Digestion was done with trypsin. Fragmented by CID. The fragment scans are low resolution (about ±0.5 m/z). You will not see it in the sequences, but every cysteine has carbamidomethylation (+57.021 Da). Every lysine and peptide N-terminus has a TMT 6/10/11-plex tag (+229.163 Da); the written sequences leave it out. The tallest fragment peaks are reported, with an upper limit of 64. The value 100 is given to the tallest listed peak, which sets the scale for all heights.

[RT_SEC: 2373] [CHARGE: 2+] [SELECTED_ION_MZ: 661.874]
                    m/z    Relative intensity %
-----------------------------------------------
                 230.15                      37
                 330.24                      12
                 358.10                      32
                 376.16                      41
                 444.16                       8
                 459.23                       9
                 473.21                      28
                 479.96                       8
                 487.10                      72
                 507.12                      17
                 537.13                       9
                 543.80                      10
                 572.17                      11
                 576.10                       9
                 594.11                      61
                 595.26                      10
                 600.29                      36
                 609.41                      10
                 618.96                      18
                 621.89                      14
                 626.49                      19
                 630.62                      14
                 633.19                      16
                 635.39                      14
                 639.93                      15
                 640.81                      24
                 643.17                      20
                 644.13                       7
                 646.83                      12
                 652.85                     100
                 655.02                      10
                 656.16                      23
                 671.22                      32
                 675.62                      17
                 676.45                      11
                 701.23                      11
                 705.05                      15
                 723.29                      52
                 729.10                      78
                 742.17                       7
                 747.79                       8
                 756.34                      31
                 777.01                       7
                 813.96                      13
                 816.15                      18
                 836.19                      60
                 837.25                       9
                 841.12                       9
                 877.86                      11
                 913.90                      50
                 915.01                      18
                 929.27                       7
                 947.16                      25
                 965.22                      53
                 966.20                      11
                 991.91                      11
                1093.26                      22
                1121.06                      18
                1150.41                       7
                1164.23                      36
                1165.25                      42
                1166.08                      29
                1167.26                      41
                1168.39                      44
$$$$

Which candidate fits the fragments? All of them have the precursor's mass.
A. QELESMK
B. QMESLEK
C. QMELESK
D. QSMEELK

The answer is A.

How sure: 95%
Labelled peaks: 330.24 a1; 358.10 b1; 376.16 y1; 459.23 a2; 487.10 b2; 507.12 y2; 572.17 a3; 576.10 y3-H2O; 594.11 y3; 595.26 y3 isotope; 600.29 b3; 652.85 precursor-H2O²⁺; 723.29 y4; 729.10 b4; 816.15 b5; 836.19 y5; 837.25 y5 isotope; 929.27 b6-H2O; 947.16 b6; 965.22 y6; 966.20 y6 isotope